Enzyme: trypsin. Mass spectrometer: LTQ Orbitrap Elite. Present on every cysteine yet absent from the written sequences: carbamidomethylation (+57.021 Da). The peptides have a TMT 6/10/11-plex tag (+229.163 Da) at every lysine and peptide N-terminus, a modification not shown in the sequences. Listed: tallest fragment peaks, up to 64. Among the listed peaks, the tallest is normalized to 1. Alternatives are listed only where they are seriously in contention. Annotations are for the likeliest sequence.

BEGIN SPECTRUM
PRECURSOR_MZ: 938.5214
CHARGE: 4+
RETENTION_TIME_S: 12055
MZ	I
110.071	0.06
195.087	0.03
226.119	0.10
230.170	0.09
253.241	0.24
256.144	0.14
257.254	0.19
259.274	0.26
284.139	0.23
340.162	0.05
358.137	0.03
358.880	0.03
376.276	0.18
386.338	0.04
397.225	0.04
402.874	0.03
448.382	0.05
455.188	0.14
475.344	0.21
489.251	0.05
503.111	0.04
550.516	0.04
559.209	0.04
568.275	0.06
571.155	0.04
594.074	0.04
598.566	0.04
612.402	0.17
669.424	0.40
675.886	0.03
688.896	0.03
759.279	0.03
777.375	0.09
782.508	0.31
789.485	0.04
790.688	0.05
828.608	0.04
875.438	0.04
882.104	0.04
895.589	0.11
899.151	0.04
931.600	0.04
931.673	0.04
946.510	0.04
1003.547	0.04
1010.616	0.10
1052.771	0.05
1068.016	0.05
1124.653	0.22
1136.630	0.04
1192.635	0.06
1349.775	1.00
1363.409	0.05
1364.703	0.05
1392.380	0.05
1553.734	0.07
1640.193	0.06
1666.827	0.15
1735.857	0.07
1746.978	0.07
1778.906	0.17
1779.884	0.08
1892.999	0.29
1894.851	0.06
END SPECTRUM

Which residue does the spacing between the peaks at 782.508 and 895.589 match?
A residue mass of 113.084, that of leucine or isoleucine (L/I), matches the observed gap of 113.081.

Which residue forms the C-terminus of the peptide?
K (lysine).

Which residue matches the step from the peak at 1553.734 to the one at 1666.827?
That is a gap of 113.093, so it matches leucine or isoleucine (L/I) (residue mass 113.084).

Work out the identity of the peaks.
376.276  y1
475.344  y2
612.402  y3
669.424  y4
782.508  y5
895.589  y6
1010.616  y7
1124.653  y8
1349.775  y10
489.251  b3
1553.734  b10
777.375  b10++
1666.827  b11
1892.999  b13
1003.547  b14++
1192.635  b17-H2O++
195.087  internal GH
226.119  internal PQ
256.144  internal PW-CO
284.139  internal PW
340.162  internal PQN
358.137  internal QND
397.225  internal LPW
455.188  internal PQND
568.275  internal PQNDL
110.071  H immonium
230.170  whole tag

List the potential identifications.
SGDYEKEDGNILLLPWLPQNDLLGHVK - 99%

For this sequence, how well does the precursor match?
Calc. m/z 938.5223, error -1.0 ppm.

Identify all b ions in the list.
b3, b10, b11, b13 and b14.

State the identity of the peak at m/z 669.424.
The peak at m/z 669.424 comes from y4, that is, the last 4 residues (GHVK), charge 1+.